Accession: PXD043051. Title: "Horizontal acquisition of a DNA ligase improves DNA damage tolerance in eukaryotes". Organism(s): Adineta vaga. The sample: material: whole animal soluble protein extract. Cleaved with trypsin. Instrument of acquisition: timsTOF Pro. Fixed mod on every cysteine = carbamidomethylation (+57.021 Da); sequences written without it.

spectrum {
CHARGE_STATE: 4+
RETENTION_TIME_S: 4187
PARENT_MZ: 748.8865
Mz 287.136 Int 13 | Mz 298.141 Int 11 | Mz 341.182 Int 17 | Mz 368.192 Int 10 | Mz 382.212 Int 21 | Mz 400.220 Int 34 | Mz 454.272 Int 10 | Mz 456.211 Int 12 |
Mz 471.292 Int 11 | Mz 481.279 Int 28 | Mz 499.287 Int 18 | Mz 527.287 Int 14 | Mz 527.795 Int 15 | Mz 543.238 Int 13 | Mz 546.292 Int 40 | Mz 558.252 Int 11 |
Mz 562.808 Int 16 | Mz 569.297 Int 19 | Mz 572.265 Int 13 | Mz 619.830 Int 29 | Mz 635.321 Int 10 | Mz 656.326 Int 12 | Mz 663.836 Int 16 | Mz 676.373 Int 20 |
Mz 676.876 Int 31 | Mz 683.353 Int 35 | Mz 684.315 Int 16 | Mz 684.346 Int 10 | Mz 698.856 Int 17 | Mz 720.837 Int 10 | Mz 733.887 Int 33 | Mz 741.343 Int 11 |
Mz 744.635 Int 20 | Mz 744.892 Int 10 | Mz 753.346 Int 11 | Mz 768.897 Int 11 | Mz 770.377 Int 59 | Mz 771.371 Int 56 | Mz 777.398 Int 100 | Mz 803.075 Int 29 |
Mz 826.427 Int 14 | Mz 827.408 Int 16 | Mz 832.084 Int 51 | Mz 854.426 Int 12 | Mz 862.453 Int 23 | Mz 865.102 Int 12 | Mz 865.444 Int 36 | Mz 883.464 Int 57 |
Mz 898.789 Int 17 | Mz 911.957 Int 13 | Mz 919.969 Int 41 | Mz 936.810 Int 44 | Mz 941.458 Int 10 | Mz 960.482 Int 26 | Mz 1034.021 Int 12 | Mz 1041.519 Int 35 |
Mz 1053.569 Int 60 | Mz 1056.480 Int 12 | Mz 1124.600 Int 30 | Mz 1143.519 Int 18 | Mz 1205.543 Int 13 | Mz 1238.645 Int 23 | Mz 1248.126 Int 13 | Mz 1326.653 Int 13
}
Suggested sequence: IANTVSPDKDIDGLSDLNAGLLSHGNLDK
Confidence in the match: confident
Competing matches: none found
Mods: none
Mass error: +0.7 ppm
Explained intensity: 78%
Cleavages seen: 21 of 28
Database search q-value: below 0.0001
Labelled peaks:
- internal ANT, 287.14
- internal PDK, 341.18
- b4-H2O, 382.21
- b4, 400.22
- internal PDKD, 456.21
- a5, 471.29
- b5-H2O, 481.28
- b5, 499.29
- y10^2+, 527.29
- y5, 546.29
- y11^2+, 562.81
- b6-NH3, 569.30
- y12^2+, 619.83
- b12^2+, 635.32
- b13^2+, 663.84
- y13^2+, 676.37
- y13^2+ 13C, 676.88
- y6, 683.35
- internal PDKDID, 684.32
- y14^2+, 733.89
- parent-NH3^4+, 744.64
- parent-NH3^4+ 13C, 744.89
- y7-NH3, 753.35
- y15-NH3^2+, 768.90
- y7, 770.38
- y15^2+, 777.40
- y23^3+, 803.08
- y24^3+, 832.08
- y17^2+, 862.45
- y25^3+, 865.10
- y8-H2O, 865.44
- y8, 883.46
- y26^3+, 898.79
- y18^2+, 919.97
- y27^3+, 936.81
- y28^3+, 960.48
- y20^2+, 1034.02
- b10, 1041.52
- y10, 1053.57
- y11, 1124.60
- y12, 1238.65
- b13, 1326.65